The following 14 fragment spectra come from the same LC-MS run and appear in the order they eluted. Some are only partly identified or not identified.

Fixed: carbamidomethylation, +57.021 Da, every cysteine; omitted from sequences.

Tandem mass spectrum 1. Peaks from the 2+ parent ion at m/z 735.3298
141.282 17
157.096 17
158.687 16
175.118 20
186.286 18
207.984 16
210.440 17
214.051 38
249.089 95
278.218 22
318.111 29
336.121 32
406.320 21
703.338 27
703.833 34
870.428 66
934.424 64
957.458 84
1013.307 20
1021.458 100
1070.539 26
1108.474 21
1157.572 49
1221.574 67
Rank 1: TM[Oxidation]SISPEEM[Oxidation]EKR
Reliability: 90%
Other possibilities: n/a
Chemical formula: C58H100N16O24S2
Monoisotopic mass: 1468.6538 Da
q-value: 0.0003
Protein's organism: Flavobacterium johnsoniae
Order taken from the database: T1-M2, P6-K11
Peak labels: 175.12 is y1+, 249.09 is b2+, 318.11 is b3-H2O+, 336.12 is b3+, 870.43 is y7-CH4SO+, 934.42 is y7+, 957.46 is y8-CH4SO+, 1021.46 is y8+, 1070.54 is y9-CH4SO+, 1157.57 is y10-CH4SO+, 1221.57 is y10+

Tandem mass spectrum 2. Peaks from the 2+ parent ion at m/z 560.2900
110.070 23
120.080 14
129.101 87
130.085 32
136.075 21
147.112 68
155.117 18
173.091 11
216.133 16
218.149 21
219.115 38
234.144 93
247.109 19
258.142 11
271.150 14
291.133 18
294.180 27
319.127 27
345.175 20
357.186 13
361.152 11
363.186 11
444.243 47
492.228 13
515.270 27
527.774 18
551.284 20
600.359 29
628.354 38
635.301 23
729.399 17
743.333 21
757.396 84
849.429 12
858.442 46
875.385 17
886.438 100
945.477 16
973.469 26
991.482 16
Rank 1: RNPFIEESK
Reliability: 99%
Other possibilities: n/a
Chemical formula: C49H78N14O16
Monoisotopic mass: 1118.5720 Da
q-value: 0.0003
Protein's organism: Flavobacterium johnsoniae
Order taken from the database: R1-N2, P3-F4
Peak labels: 120.08 is imm. F, 129.10 is y1-H2O+, 130.09 is y1-NH3+, 147.11 is y1+, 216.13 is y2-H2O+, 234.14 is y2+, 271.15 is b2+, 345.18 is y3-H2O+, 363.19 is y3+, 492.23 is y4+, 515.27 is b4+, 551.28 is parent-H2O++, 600.36 is a5+, 628.35 is b5+, 729.40 is a6+, 757.40 is b6+, 849.43 is y7+, 858.44 is a7+, 886.44 is b7+, 945.48 is a8+, 973.47 is b8+

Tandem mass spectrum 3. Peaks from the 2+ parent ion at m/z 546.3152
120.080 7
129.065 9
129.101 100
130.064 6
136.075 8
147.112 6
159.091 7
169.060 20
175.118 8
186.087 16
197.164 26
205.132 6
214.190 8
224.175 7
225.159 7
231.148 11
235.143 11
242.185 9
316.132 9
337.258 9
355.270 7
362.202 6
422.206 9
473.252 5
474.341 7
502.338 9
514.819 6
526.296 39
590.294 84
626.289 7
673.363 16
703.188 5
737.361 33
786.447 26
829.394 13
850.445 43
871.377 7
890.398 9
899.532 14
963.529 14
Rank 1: KILFPAM[Oxidation]QK
Reliability: 99%
Other possibilities: n/a
Chemical formula: C51H86N12O12S
Monoisotopic mass: 1090.6209 Da
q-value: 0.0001
Protein's organism: Flavobacterium johnsoniae
Order taken from the database: P5-A6, M7-Q8
Peak labels: 120.08 is imm. F, 129.10 is y1-H2O+, 147.11 is y1+, 214.19 is a2+, 224.18 is b2-H2O+, 225.16 is b2-NH3+, 242.19 is b2+, 316.13 is int(PAM[Oxidation]), 337.26 is b3-H2O+, 355.27 is b3+, 422.21 is y3+, 474.34 is a4+, 502.34 is b4+, 526.30 is y5-CH4SO+, 590.29 is y5+, 673.36 is y6-CH4SO+, 737.36 is y6+, 786.45 is y7-CH4SO+, 850.45 is y7+, 899.53 is y8-CH4SO+, 963.53 is y8+

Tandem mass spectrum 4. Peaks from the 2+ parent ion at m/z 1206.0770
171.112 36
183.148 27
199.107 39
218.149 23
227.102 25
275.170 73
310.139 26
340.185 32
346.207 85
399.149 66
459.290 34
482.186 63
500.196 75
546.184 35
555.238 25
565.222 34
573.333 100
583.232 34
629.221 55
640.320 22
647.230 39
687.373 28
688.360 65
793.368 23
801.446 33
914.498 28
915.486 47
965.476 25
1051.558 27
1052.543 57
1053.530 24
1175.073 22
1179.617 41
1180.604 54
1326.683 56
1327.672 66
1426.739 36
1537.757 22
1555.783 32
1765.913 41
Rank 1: TPEGDM[Oxidation]PIEVFGAHNLNNLAGAK
Reliability: 99%
Other possibilities: n/a
Chemical formula: C104H163N29O35S
Monoisotopic mass: 2410.1587 Da
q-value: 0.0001
Protein's organism: Flavobacterium johnsoniae
Order taken from the database: T1-P2, E3-D5, P7-V10, G12-A13, N15-L16, A22-K23
Peak labels: 171.11 is a2+, 199.11 is b2+, 218.15 is y2+, 227.10 is int(PE), 275.17 is y3+, 310.14 is b3-H2O+, 340.19 is int(PIE), 346.21 is y4+, 399.15 is int(PEGD), 459.29 is y5+, 482.19 is b5-H2O+, 500.20 is b5+, 546.18 is int(PEGDM[Oxidation]), 573.33 is y6+, 583.23 is b6-CH4SO+, 629.22 is b6-H2O+, 647.23 is b6+, 687.37 is y7+, 793.37 is b8-CH4SO+, 914.50 is y9+, 1051.56 is y10+, 1179.62 is y12+, 1326.68 is y13+, 1537.76 is y15-NH3+

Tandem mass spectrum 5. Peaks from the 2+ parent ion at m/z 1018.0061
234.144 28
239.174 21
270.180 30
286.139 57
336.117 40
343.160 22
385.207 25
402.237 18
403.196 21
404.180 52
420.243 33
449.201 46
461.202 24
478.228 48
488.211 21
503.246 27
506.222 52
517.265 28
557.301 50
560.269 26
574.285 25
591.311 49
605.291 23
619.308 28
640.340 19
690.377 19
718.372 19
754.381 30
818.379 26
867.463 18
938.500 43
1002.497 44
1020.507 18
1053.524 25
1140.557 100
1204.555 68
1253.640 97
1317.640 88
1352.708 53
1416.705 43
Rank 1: LGYDGLVISDALNM[Oxidation]HSVSK
Reliability: 99%
Other possibilities: n/a
Chemical formula: C88H143N23O30S
Monoisotopic mass: 2034.0092 Da
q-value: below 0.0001
Protein's organism: Flavobacterium johnsoniae
Order taken from the database: L1-D4, S9-D10, A11-L12, N13-M14, S16-V17, S18-K19
Peak labels: 234.14 is y2+, 270.18 is int(GLV), 286.14 is int(DGL), 336.12 is int(GYD), 385.21 is int(DGLV), 402.24 is y4-H2O+, 420.24 is y4+, 449.20 is b4+, 478.23 is a5+, 488.21 is b5-H2O+, 506.22 is b5+, 557.30 is y5+, 591.31 is a6+, 619.31 is b6+, 640.34 is y6-CH4SO+, 690.38 is a7+, 718.37 is b7+, 754.38 is y7-CH4SO+, 818.38 is y7+, 867.46 is y8-CH4SO+, 938.50 is y9-CH4SO+, 1002.50 is y9+, 1053.52 is y10-CH4SO+, 1140.56 is y11-CH4SO+, 1204.56 is y11+, 1253.64 is y12-CH4SO+, 1317.64 is y12+, 1352.71 is y13-CH4SO+, 1416.71 is y13+

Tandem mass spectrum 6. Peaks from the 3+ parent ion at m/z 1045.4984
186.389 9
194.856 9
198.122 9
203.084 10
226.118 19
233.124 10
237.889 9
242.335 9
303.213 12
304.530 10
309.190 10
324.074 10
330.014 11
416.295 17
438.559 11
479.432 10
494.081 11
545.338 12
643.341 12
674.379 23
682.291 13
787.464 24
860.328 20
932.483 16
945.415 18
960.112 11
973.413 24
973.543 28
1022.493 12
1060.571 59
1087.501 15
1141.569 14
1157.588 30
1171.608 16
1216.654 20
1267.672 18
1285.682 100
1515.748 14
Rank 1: AFDM[Oxidation]HQNLIGLSNYNDPQSWLEEIRK
Reliability: 90%
Other possibilities: n/a
Chemical formula: C138H208N38O44S
Monoisotopic mass: 3133.4927 Da
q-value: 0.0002
Protein's organism: Flavobacterium johnsoniae
Order taken from the database: A1-N7, I9-D16, P17-Q18, R25-K26
Peak labels: 198.12 is int(PQ-CO), 226.12 is int(PQ), 303.21 is y2+, 416.30 is y3+, 545.34 is y4+, 643.34 is y10++, 674.38 is y5+, 682.29 is b6-CH4SO+, 787.46 is y6+, 860.33 is b7+, 945.42 is a8+, 973.41 is b8+, 973.54 is y7+, 1022.49 is b9-CH4SO+, 1060.57 is y8+, 1171.61 is y9-NH3+, 1267.67 is y10-H2O+, 1285.68 is y10+

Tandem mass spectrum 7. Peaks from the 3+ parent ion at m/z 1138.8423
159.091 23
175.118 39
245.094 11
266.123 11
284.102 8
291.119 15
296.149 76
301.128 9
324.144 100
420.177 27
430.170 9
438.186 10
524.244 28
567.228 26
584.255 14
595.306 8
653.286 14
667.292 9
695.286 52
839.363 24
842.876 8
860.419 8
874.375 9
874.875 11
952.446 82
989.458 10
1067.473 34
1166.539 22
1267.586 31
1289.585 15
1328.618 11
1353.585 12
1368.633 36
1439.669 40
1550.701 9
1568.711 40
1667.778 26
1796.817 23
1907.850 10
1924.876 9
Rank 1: HWNEQPM[Oxidation]VSLDHQEVEATTVDLWESFDR
Reliability: 99%
Other possibilities: n/a
Chemical formula: C149H216N40O51S
Monoisotopic mass: 3413.5259 Da
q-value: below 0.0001
Protein's organism: Flavobacterium johnsoniae
Order taken from the database: H1-W2, P6-D11, S25-D27
Peak labels: 159.09 is imm. W, 175.12 is y1+, 245.09 is int(PM[Oxidation]), 266.12 is int(HQ), 296.15 is a2+, 301.13 is int(WN), 324.14 is b2+, 420.18 is b3-H2O+, 430.17 is int(WNE), 438.19 is b3+, 524.24 is y4+, 567.23 is b4+, 653.29 is y5+, 667.29 is a5+, 695.29 is b5+, 839.36 is y6+, 874.38 is b14++, 874.88 is b14++ isotope, 952.45 is y7+, 1067.47 is y8+, 1166.54 is y9+, 1267.59 is y10+, 1289.59 is b11-CH4SO+, 1353.59 is b11+, 1368.63 is y11+, 1439.67 is y12+, 1550.70 is y13-H2O+, 1568.71 is y13+, 1667.78 is y14+, 1796.82 is y15+, 1907.85 is y16-NH3+, 1924.88 is y16+

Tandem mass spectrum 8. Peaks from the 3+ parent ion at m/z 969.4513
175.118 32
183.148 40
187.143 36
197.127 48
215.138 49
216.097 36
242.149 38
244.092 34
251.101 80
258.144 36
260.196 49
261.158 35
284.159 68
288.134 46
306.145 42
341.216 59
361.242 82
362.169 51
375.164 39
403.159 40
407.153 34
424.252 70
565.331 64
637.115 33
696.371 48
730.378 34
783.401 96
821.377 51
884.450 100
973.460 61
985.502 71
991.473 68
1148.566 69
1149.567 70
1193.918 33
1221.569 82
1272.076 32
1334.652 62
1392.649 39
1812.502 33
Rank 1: TKNDFQSGLFVDYNEYTTSMGFTLK
Reliability: 90%
Other possibilities: n/a
Chemical formula: C131H192N30O43S
Monoisotopic mass: 2905.3480 Da
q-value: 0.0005
Protein's organism: Flavobacterium johnsoniae
Order taken from the database: T1-S7, G8-L9, F10-E15, G21-F22, L24-K25
Peak labels: 258.14 is int(SGL), 260.20 is y2+, 288.13 is int(GFT-H2O), 306.15 is int(GFT), 361.24 is y3+, 362.17 is int(FVD), 407.15 is int(YNE), 565.33 is y5+, 696.37 is y6+, 783.40 is y7+, 821.38 is b7+, 884.45 is y8+, 973.46 is b9-H2O+, 985.50 is y9+, 991.47 is b9+, 1148.57 is y10+, 1149.57 is y10+ isotope

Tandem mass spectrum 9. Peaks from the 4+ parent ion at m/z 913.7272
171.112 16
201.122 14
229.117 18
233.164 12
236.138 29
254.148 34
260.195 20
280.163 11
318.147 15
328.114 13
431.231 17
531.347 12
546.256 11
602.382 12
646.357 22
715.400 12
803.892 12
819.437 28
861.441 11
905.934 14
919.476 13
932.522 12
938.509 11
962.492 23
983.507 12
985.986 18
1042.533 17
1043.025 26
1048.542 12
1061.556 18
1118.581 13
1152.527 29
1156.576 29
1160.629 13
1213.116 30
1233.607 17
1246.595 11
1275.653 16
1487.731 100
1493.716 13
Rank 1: M[Oxidation]KFFIDTANLAQIKEAQALGVLDGVTTNPSLMAK
Reliability: 90%
Other possibilities: n/a
Chemical formula: C162H267N41O50S2
Monoisotopic mass: 3650.9052 Da
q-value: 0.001
Protein's organism: Flavobacterium johnsoniae
Order taken from the database: M1-K14, E15-A16, A18-L22, T27-N28, P29-K34
Peak labels: 201.12 is y2-NH3+, 431.23 is y8++, 646.36 is y6+, 819.44 is b14++, 861.44 is y8+, 919.48 is b16++, 962.49 is y9+, 983.51 is b17++, 1061.56 is y10+, 1118.58 is y11+, 1233.61 is y12+

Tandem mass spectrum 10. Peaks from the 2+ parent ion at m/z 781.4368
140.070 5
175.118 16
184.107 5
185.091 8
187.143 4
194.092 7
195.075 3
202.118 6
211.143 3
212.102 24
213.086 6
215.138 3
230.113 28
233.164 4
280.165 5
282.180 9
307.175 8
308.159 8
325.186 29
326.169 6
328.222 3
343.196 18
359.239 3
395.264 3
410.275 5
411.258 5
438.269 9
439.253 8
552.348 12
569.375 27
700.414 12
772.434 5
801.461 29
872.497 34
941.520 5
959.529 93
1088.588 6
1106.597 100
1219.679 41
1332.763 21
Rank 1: QTLLFSATMPLAIR
Reliability: 99%
Other possibilities: n/a
Chemical formula: C71H120N18O19S
Monoisotopic mass: 1560.8698 Da
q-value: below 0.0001
Protein's organism: Flavobacterium johnsoniae
Order taken from the database: Q1-T2, P10-L11, A12-I13
Peak labels: 175.12 is y1+, 187.14 is int(TL-CO), 202.12 is a2+, 211.14 is int(PL), 212.10 is b2-H2O+, 213.09 is b2-NH3+, 215.14 is int(TL), 230.11 is b2+, 282.18 is int(PLA), 325.19 is b3-H2O+, 326.17 is b3-NH3+, 328.22 is int(TLL), 343.20 is b3+, 359.24 is y3+, 395.26 is int(PLAI), 438.27 is b4-H2O+, 439.25 is b4-NH3+, 552.35 is y5-NH3+, 569.38 is y5+, 700.41 is y6+, 772.43 is parent-H2O++, 801.46 is y7+, 872.50 is y8+, 941.52 is y9-H2O+, 959.53 is y9+, 1088.59 is y10-H2O+, 1106.60 is y10+, 1219.68 is y11+, 1332.76 is y12+

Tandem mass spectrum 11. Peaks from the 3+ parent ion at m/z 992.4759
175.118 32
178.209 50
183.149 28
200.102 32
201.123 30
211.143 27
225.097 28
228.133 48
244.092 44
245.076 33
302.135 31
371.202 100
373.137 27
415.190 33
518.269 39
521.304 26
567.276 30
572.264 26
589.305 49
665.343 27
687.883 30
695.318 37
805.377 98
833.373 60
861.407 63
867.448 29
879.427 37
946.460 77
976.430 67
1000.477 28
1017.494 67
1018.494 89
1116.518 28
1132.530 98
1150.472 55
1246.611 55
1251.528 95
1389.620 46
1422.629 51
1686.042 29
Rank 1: KVDNDFNLAQDEVELINNVSEAFHSK
Reliability: 90%
Other possibilities: n/a
Chemical formula: C129H199N35O46
Monoisotopic mass: 2974.4308 Da
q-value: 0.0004
Protein's organism: Flavobacterium johnsoniae
Order taken from the database: K1-D5, F6-N7, Q10-E12, V13-I16, N18-V19, S20-E21, H24-K26
Peak labels: 200.10 is int(AQ), 211.14 is b2-NH3+, 225.10 is int(HS), 228.13 is int(NL), 244.09 is int(QD), 245.08 is int(DE), 371.20 is y3+, 415.19 is int(NNVS), 518.27 is y4+, 572.26 is b5+, 589.31 is y5+, 695.32 is b12++, 805.38 is y7+, 833.37 is b7+, 946.46 is b8+, 1000.48 is b9-NH3+, 1017.49 is b9+, 1018.49 is y9+, 1132.53 is y10+, 1389.62 is b12+

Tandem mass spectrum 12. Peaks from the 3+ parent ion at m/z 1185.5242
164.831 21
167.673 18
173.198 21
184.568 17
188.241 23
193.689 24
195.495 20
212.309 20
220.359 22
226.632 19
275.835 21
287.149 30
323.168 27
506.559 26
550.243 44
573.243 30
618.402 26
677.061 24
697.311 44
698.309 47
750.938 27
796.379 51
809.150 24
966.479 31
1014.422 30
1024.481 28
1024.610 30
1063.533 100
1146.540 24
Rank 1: QWFEYPYPAATNVAGNEGGM[Oxidation]EYPGIVFCGWK
Reliability: 60%
Other possibilities: n/a
Peak labels: 287.15 is a2+, 550.24 is y4+, 573.24 is b4-H2O+, 697.31 is y5+, 796.38 is y6+, 966.48 is y8+, 1014.42 is b7+, 1063.53 is y9+

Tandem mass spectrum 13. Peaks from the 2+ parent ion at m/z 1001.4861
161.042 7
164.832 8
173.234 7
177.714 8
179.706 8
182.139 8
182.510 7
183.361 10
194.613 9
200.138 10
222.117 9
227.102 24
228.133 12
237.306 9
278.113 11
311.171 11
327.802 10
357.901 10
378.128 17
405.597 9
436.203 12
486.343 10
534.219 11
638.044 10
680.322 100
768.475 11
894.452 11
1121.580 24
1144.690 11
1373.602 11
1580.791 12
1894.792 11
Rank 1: DDFYNIINITLPFSSDK
Reliability: 90%
Other possibilities: n/a
Chemical formula: C92H136N20O30
Monoisotopic mass: 2000.9731 Da
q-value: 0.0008
Protein's organism: Flavobacterium johnsoniae
Order taken from the database: D1-F3, Y4-I7, N8-I9, T10-L11, P12-F13, S14-K17
Peak labels: 378.13 is b3+, 436.20 is y4+, 534.22 is int(PFSSD), 680.32 is y6+, 894.45 is y8+, 1121.58 is y10+

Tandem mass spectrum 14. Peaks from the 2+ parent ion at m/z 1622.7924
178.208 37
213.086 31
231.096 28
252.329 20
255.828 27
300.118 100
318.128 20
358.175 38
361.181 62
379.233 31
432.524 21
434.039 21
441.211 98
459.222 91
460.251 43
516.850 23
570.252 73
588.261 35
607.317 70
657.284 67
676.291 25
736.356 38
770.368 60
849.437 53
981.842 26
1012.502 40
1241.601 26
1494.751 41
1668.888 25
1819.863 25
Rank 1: [Gln->pyro-Glu]-QFVTESLPVSLIGM[Oxidation]NAGLM[Oxidation]TQYLEFVADR
Reliability: 90%
Other possibilities: n/a
Chemical formula: C145H226N34O46S2
Monoisotopic mass: 3243.5832 Da
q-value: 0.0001
Protein's organism: Flavobacterium johnsoniae
Order taken from the database: Q1-V3, S6-M19, T20-Q21, A27-R29
Peak labels: 213.09 is int(TE-H2O), 231.10 is int(TE), 300.12 is int(TES-H2O), 318.13 is int(TES), 358.18 is b3+, 361.18 is y3+, 441.21 is b4-H2O+, 459.22 is b4+, 460.25 is y4+, 570.25 is b5-H2O+, 588.26 is b5+, 607.32 is y5+, 657.28 is b6-H2O+, 736.36 is y6+, 770.37 is b7-H2O+, 849.44 is y7+, 1012.50 is y8+, 1241.60 is y10+, 1494.75 is y13-CH4SO+

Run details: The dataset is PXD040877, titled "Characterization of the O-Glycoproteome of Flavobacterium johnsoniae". Organism of origin: Flavobacterium johnsoniae UW101. The study characterises the O-glycoproteome of the gliding Bacteroidota bacterium Flavobacterium johnsoniae, identifying glycosylation sites and the major glycan structure. Cells were fractionated into membrane (cell envelope), soluble and culture fluid fractions. Each fraction was separated by SDS-PAGE into 12 bands and analysed. Sample conditions: strain: UW101; material: soluble fraction; extract: SDS-PAGE gel bands, trypsin digest. Protein cleavage by trypsin. Acquisition instrument: Orbitrap Fusion Lumos.